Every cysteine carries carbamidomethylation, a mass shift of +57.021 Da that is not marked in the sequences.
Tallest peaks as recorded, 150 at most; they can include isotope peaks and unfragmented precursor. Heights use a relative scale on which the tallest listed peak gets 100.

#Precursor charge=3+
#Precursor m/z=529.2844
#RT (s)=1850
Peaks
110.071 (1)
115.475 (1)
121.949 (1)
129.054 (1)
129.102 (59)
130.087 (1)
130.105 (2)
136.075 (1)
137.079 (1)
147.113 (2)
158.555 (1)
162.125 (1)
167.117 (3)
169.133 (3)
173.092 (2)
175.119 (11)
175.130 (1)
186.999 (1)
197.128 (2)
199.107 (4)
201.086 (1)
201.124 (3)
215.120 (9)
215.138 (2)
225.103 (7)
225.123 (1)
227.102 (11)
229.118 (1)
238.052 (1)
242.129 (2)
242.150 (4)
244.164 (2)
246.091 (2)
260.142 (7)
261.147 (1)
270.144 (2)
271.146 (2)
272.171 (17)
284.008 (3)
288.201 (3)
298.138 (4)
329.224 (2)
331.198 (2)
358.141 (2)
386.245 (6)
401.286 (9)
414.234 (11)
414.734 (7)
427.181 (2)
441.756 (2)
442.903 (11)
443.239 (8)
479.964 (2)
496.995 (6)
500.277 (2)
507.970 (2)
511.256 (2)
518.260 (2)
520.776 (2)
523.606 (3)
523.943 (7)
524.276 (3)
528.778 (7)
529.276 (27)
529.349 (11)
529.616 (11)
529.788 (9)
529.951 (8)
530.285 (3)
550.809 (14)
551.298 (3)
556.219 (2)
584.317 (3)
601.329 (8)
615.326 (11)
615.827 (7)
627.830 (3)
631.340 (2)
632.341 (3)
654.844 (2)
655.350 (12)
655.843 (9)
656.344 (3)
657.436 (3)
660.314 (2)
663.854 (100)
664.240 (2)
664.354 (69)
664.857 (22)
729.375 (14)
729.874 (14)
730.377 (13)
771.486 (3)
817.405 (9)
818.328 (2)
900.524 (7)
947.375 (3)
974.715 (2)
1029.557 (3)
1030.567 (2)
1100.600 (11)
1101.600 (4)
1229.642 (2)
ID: KMPEAEENKQIIR (0.99)
Modified residues: none; Chemical formula: C67H116N20O22S; Mass error: +1.3 ppm; Share of listed intensity explained: 57%; Species: Homo sapiens; Observed mass: 1584.831 Da; Residues whose order the peaks leave open: K9-Q10
Peak labels: 175.119 y1+, 288.201 y2+, 401.286 y3+, 657.436 y5+, 329.224 y5++, 771.486 y6+, 386.245 y6++, 900.524 y7+, 1029.557 y8+, 1100.600 y9+, 550.809 y9++, 1229.642 y10+, 615.326 y10++, 663.854 y11++, 442.903 y11+++, 729.375 y12++, 260.142 b2+, 441.756 y7-H2O++, 654.844 y11-H2O++, 655.350 y11-NH3++, 242.129 b2-H2O+, 523.606 prec-NH3+++, 173.092 int. EA-CO, 199.107 int. PE-CO, 201.086 int. EA, 227.102 int. PE, 242.150 int. QI, 298.138 int. PEA, 358.141 int. MPE, 427.181 int. PEAE, 261.147 b2+ M+1, 443.239 y11+++ M+1, 615.827 y10++ M+1, 664.354 y11++ M+1, 664.857 y11++ M+2, 729.874 y12++ M+1, 730.377 y12++ M+2, 1030.567 y8+ M+1, 1101.600 y9+ M+1

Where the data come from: The origin of the sample is Homo sapiens. Fragmentation type: HCD.